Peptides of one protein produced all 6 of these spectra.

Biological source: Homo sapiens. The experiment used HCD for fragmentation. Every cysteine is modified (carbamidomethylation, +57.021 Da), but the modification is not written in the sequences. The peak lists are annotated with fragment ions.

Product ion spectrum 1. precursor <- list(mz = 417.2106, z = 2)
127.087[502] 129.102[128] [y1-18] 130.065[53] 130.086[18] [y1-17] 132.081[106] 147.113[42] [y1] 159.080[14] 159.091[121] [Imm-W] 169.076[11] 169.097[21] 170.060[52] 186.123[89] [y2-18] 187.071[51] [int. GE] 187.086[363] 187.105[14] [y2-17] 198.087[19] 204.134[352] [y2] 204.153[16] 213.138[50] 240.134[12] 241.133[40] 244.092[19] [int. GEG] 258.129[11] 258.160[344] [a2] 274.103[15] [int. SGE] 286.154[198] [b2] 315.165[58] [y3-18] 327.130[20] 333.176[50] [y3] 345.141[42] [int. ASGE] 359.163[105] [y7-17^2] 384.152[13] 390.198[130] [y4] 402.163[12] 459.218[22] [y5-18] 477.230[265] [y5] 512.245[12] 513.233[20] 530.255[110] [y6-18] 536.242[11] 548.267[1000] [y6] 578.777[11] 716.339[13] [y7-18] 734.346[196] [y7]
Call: VWASGEGK 99%

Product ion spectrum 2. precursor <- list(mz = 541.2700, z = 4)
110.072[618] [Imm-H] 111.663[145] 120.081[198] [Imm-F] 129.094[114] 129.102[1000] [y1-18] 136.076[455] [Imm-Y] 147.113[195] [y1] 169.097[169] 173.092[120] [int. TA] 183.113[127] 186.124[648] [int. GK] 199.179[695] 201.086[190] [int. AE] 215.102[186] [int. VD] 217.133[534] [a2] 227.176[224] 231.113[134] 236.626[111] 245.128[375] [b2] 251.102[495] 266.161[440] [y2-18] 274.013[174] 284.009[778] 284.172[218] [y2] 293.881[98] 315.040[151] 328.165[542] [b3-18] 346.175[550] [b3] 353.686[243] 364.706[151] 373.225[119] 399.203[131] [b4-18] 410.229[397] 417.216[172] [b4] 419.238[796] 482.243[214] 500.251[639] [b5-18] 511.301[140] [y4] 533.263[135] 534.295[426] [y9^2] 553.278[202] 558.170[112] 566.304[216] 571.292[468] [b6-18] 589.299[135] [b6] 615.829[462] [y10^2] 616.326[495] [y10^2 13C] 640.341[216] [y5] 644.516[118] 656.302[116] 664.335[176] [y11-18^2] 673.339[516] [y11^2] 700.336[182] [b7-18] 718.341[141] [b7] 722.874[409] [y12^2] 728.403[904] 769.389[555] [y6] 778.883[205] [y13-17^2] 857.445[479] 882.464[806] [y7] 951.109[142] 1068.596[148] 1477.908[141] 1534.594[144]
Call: PFTATAEVDYGKLEENLHK 90%

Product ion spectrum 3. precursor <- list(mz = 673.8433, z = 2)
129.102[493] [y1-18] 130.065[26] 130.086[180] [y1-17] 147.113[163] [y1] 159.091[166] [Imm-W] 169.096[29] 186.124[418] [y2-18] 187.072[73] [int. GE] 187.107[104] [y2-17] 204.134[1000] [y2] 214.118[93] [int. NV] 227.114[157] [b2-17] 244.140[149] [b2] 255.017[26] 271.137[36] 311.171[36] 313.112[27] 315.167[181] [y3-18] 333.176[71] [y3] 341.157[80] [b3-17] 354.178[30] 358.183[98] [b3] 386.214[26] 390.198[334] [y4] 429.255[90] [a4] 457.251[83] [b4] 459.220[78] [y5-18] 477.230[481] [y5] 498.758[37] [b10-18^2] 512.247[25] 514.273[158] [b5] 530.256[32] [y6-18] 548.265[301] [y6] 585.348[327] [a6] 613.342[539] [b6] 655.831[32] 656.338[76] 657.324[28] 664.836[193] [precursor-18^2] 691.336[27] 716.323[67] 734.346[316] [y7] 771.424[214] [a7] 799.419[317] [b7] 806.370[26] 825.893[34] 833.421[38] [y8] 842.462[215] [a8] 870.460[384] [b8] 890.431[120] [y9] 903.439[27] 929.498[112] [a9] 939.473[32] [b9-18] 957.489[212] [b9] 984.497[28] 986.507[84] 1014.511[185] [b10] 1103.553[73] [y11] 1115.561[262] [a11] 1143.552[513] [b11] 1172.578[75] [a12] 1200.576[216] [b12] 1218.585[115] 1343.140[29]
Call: SRNVGVWASGEGK 99%

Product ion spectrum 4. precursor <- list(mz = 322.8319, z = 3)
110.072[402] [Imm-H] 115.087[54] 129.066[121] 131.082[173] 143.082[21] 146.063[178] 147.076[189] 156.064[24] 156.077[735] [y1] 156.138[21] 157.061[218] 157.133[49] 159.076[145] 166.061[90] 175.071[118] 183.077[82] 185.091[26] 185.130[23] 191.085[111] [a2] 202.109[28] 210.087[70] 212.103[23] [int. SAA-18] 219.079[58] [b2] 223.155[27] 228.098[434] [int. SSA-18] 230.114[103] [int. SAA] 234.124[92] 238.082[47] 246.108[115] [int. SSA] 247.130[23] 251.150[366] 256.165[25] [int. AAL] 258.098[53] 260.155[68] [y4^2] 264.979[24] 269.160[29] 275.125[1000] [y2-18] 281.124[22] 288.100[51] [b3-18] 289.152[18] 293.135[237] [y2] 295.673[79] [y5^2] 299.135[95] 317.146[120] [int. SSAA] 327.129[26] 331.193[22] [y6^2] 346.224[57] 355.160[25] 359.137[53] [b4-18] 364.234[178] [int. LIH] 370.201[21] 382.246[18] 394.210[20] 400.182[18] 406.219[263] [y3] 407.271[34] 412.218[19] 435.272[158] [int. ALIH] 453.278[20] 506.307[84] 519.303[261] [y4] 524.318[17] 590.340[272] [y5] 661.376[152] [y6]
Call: MSSAALIHH 99%

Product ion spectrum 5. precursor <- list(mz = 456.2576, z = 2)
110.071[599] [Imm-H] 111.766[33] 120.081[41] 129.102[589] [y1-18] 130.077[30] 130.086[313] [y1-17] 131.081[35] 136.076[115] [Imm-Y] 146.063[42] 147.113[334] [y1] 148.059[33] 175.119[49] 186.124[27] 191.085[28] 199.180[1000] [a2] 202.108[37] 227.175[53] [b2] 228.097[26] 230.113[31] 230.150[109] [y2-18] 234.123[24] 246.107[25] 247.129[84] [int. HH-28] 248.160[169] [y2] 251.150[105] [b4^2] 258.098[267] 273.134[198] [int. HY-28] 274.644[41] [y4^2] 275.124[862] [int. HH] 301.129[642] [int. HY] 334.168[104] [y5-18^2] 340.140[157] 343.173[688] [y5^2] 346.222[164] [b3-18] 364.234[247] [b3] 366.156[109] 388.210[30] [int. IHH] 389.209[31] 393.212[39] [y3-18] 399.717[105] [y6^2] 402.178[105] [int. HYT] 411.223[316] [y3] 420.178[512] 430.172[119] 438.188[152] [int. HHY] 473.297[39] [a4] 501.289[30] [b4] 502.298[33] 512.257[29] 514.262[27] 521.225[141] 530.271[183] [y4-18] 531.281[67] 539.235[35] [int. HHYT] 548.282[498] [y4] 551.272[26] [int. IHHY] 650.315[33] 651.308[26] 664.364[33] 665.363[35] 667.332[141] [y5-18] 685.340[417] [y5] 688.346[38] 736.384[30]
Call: LIHHYTK 99%

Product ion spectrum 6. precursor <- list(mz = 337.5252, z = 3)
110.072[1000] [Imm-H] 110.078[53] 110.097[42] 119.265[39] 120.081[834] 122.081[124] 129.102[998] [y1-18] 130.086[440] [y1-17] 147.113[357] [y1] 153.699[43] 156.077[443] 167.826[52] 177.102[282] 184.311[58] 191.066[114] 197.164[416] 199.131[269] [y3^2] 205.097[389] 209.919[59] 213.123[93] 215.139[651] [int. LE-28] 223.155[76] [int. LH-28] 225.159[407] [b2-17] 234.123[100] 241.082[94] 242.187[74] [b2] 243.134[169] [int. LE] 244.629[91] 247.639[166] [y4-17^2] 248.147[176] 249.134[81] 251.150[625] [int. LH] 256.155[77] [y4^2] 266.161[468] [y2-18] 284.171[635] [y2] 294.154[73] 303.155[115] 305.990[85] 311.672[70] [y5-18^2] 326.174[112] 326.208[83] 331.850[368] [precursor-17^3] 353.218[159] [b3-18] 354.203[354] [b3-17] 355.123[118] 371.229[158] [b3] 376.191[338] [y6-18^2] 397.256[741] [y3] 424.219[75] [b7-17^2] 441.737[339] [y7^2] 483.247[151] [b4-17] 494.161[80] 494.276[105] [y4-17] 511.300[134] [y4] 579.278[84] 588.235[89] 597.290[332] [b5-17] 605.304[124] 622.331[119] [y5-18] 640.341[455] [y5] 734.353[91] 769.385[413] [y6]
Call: KLEENLHK 99%

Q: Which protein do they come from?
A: 4-hydroxy-2-oxoglutarate aldolase, mitochondrial (HOGA1, Q86XE5).

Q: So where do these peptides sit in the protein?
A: SRNVGVWASGEGK (19-31), VWASGEGK (24-31), PFTATAEVDYGKLEENLHK (45-63), KLEENLHK (56-63), MSSAALIHH (145-153), LIHHYTK (150-156).

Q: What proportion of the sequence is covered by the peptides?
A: The covered part amounts to 44 of 327 residues (13%).